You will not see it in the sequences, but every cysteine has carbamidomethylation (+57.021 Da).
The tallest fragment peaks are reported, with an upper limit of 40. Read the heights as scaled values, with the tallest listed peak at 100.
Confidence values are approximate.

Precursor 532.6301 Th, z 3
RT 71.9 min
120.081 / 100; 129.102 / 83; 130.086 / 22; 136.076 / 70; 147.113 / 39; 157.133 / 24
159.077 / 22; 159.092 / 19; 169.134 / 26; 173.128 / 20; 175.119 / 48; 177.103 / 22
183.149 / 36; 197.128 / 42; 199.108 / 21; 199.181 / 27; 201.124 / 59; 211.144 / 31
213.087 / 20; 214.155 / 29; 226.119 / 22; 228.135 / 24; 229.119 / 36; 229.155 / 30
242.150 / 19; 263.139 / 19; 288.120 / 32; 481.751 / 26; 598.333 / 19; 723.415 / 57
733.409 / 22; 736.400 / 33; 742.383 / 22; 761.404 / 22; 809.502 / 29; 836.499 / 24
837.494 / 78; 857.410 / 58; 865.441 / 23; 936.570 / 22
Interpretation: QLLLSAIDSVNHASK
Confidence: 0.90
Competing matches: n/a
Precursor error: +0.4 ppm; Cleavages seen: 4 of 14; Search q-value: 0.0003; Source protein: rRNA (Cytosine-C5-)-methyltransferase nop2 (NOP2, A0ABP0BDF0); Precursor neutral mass: 1594.868 Da
Peak labels: 147.113 is y1, 742.383 is y7, 857.410 is y8, 242.150 is b2, 129.102 is y1-H2O, 130.086 is y1-NH3, 836.499 is b8-H2O, 214.155 is a2

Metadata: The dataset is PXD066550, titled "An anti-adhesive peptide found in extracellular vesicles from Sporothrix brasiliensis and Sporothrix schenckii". The origin of the sample is Sporothrix sp. Proteolysis: trypsin. Acquired on Orbitrap Exploris 480 with HCD.